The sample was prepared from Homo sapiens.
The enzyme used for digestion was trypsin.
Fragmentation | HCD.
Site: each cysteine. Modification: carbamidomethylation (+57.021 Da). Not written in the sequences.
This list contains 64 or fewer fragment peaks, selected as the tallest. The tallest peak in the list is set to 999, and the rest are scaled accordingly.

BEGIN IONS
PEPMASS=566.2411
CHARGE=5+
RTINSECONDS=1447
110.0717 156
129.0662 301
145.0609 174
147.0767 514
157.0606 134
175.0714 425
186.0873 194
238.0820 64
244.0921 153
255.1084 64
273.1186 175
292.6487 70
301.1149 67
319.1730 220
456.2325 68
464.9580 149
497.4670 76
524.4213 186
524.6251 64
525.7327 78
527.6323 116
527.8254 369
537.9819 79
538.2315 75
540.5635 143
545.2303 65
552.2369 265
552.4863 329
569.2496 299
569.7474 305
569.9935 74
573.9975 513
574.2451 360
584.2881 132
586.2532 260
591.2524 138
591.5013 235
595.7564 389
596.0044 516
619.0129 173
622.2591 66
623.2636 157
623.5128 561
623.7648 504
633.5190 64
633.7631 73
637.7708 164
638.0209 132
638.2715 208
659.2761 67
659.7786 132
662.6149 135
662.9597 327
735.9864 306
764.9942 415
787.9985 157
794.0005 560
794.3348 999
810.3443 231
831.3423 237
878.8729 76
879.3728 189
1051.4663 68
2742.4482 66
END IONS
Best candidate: SSSGQSSGYTQHGSGSGHSSSYEQHGSR as its M+1 isotope
Confidence: probable, 90%
PTMs: none
Elemental formula: C111H164N40O48
Theoretical neutral mass: 2825.1622 Da
Matched intensity: 50%
Bond coverage: 13 of 27
Species: Homo sapiens
Neutral mass: 2826.169 Da (M+1 peak)
Peak assignments: 110.07 imm H; 147.08 a2; 157.06 b2-H2O; 175.07 b2; 244.09 b3-H2O; 255.11 int(SGQ-H2O); 273.12 int(SGQ); 292.65 y5++; 301.11 b4-H2O; 319.17 y3; 456.23 y4; 525.73 y9++; 540.56 y16+++; 569.25 y10++; 569.75 y10++ 13C; 584.29 y5; 586.25 y17+++; 623.76 b13-H2O++; 637.77 y11++; 638.27 y11++ 13C; 662.61 y19+++; 735.99 y21+++; 764.99 y22+++; 794.00 y23+++; 794.33 y23+++ 13C; 810.34 y16++; 878.87 y17++; 879.37 y17++ 13C